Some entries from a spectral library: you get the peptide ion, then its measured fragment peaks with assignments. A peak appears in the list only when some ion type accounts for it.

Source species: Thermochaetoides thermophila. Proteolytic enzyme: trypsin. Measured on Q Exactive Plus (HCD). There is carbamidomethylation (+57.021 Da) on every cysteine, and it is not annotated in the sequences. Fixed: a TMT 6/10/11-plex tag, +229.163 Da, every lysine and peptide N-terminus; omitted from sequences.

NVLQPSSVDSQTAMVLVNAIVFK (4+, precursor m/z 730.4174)
  120.081  280 "immonium F"
  230.170  81 "cleaved tag"
  344.215  57 "b(1)"
  376.276  289 "y(1)"
  443.282  301 "b(2)"
  486.220  91 "internal-PSSVD"
  523.345  686 "y(2)"
  556.366  450 "b(3)"
  622.413  645 "y(3)"
  656.430  76 "a(4)"
  684.425  1000 "b(4)"
  735.498  253 "y(4)"
  806.536  89 "y(5)"
  868.512  56 "b(6)"
  920.580  188 "y(6)"
  955.543  78 "b(7)"
  1019.647  77 "y(7)"
  1132.731  66 "y(8)"
Conf.: 99%

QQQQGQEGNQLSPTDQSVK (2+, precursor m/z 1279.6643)
  230.170  850 "cleaved tag"
  330.234  150 "a(1)"
  358.229  464 "b(1)"
  376.276  819 "y(1)"
  458.293  106 "a(2)"
  475.344  267 "y(2)"
  486.287  400 "b(2)"
  562.376  374 "y(3)"
  586.352  149 "a(3)"
  614.347  408 "b(3)"
  672.423  61 "y(4)-H2O"
  673.408  184 "y(4)-NH3"
  690.435  866 "y(4)"
  714.412  152 "a(4)"
  742.406  504 "b(4)"
  799.426  179 "b(5)"
  805.462  181 "y(5)"
  899.490  98 "a(6)"
  900.489  99 "a(6) iso1"
  927.486  385 "b(6)"
  1003.563  1000 "y(7)"
  1028.534  120 "a(7)"
  1056.530  372 "b(7)"
  1090.596  571 "y(8)"
  1113.551  109 "b(8)"
  1203.682  172 "y(9)"
  1227.591  265 "b(9)"
  1271.156  471 "prec-NH3++"
  1331.731  68 "y(10)"
  1355.652  217 "b(10)"
  1468.737  152 "b(11)"
  1502.806  109 "y(12)"
  1538.750  61 "b(12)-NH3"
  1555.770  137 "b(12)"
Conf.: 99%